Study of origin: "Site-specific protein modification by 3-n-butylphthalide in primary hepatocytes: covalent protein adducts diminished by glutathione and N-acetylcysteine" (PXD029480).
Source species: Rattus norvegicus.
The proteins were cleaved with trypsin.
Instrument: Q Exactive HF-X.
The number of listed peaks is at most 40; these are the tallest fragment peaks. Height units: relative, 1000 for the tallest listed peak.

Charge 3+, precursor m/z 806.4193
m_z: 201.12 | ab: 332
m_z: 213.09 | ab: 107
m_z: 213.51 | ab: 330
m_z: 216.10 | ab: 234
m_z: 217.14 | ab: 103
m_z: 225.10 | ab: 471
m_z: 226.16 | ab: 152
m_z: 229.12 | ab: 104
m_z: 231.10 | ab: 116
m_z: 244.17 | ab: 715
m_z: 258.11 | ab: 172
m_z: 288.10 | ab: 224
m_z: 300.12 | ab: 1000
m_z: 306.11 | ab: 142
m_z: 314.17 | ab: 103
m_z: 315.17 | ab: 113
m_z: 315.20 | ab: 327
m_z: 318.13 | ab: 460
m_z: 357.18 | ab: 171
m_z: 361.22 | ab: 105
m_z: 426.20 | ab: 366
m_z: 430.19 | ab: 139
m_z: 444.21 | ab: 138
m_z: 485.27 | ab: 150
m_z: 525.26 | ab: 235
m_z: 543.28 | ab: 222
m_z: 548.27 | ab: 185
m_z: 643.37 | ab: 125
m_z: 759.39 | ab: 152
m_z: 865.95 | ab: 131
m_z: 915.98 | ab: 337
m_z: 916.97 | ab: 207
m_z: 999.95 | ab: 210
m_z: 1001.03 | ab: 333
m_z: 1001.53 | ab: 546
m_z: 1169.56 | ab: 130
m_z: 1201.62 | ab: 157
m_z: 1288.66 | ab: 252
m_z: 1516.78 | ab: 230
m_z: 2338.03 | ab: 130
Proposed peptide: STEVGITNVDLSTVDKDQSIAPK [high, 90%]
Mods: none
Chemical formula: C102H173N27O40
Calculated mass: 2416.2333 Da
From protein: Dolichyl-diphosphooligosaccharide--protein glycosyltransferase subunit 2 (Rpn2, P25235)
Protein positions: 370-392
Specificity: one end was not made by the enzyme
Order taken from the database: S1-E3, G5-I6, T7-V9, D10-L11, T13-V14, D15-D17, Q18-I20, P22-K23
Assignments: 300.12 (b3-H2O), 244.17 (y2), 1001.53 (y9), 318.13 (b3), 915.98 (y17++), 1001.03 (y19++), 315.20 (y3), 1288.66 (y12), 1516.78 (y14), 1201.62 (y11), 430.19 (internal TNVD), 444.21 (internal DQSI), 643.37 (y6), 229.12 (internal EV)